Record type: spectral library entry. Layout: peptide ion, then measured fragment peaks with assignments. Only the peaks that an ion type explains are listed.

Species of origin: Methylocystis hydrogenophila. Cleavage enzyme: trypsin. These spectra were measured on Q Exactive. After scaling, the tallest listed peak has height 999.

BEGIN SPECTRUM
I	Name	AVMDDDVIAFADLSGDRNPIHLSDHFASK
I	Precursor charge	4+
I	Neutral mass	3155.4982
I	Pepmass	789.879
peak_mz	Relative intensity	Ion
1149.57	999	y21^2+
1114.05	746	y20^2+
1206.11	691	y22^2+
1040.52	545	y19^2+
346.09	403	int. DDD
477.13	387	int. MDDD
445.16	374	int. DDDV
804.41	328	y22^3+
589.31	255	y5
1005.00	228	y18^2+
947.49	228	y17^2+
904.46	224	y8
766.71	206	y21^3+
743.03	196	y20^3+
247.07	178	int. MD
330.13	166	int. DDV
890.95	158	y16^2+
362.10	157	int. MDD
521.26	157	y9^2+
847.92	154	y15^2+ 13C
952.47	153	y26^3+
761.40	147	y13^2+
996.15	129	y27^3+
847.43	123	y15^2+
219.11	111	int. AF
443.22	107	int. DDVI
1140.58	102	y21-H2O^2+
END SPECTRUM
Posterior probability: 99%

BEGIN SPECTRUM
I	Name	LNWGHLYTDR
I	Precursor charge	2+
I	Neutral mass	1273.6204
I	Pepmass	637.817
peak_mz	Relative intensity	Ion
861.42	999	y7
175.12	929	y1
159.09	841	Imm-W
667.34	738	y5
228.13	673	b2
554.26	639	y4
524.25	612	y8^2+
1047.50	523	y8
581.28	520	y9^2+
402.70	482	y6^2+
804.40	468	y6
110.07	468	Imm-H
136.08	320	Imm-Y
515.74	274	y8-NH3^2+
391.19	229	y3
431.21	214	y7^2+
290.15	192	y2
211.11	185	b2-NH3
608.29	181	b5
572.76	168	y9-NH3^2+
629.31	163	p-NH3^2+
381.17	149	int. WGH
273.14	145	int. NW-CO
580.30	136	a5
200.14	120	a2
195.09	110	int. GH
301.13	102	int. NW
721.38	98	b6
1161.54	95	y9
251.15	94	int. HL
414.21	88	b3
308.17	83	int. GHL
693.38	81	a6
471.23	80	b4
158.09	74	y1-NH3
END SPECTRUM
Posterior probability: 99%